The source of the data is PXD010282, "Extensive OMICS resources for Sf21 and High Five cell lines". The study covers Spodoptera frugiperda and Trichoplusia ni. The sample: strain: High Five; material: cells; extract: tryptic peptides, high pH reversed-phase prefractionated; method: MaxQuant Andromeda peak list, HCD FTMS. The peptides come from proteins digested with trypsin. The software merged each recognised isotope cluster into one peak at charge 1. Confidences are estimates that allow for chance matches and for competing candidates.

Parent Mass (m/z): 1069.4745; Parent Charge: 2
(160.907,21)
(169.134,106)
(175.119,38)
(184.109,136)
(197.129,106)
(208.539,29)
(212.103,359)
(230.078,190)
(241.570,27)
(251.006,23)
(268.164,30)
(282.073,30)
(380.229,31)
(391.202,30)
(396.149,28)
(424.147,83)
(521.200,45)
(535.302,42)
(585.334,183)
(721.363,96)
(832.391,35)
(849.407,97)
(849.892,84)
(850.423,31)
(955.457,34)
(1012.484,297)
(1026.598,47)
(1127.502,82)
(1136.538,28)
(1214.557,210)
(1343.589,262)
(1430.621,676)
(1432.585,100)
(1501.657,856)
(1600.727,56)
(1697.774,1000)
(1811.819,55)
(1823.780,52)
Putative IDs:
1) DNPNPVASESDYQGENFVR [99%]
Theoretical neutral mass: 2136.9348 Da
Error: -0.2 ppm
Intensity explained: 81%
Bonds covered: 12 of 18
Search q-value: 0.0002
Protein: Pre-mRNA-splicing factor SLU7 (LOC113499873, A0A7E5W6L4)
Location: 271-289
Order not fixed by the main ion series: D1-N2, E9-S10, Y12-Q13, G14-E15, N16-V18
Fragment annotation:
1697.774	y15+
1501.657	y13+
1430.621	y12+
212.103	int NP
1012.484	y8+
1343.589	y11+
230.078	b2+
184.109	int NP-CO
169.134	int PV-CO
197.129	int PV
721.363	y6+
424.147	b4-NH3+
1127.502	y9+
1600.727	y14+
1811.819	y16+
521.200	b5-NH3+
535.302	y4+
175.119	y1+
832.391	y7-NH3+
268.164	int PVA